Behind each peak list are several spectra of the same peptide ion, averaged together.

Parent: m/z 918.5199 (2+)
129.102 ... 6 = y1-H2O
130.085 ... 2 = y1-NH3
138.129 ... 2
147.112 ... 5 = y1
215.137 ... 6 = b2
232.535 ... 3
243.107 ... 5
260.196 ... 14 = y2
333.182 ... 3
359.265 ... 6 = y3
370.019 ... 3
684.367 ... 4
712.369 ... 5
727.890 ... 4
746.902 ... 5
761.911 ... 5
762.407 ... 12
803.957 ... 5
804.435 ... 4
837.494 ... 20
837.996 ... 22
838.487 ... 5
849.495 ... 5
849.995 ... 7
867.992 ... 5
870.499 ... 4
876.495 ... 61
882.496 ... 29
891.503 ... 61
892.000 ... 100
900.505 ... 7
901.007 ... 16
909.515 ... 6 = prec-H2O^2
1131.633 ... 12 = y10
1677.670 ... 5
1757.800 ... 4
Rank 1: LTISK(+162.05)DTSKNQVVLK
Certainty: 0.80
Competing matches: LTISKDTSK(+162.05)NQVVLK (confidence 0.10)

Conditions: Peptides were fragmented with HCD.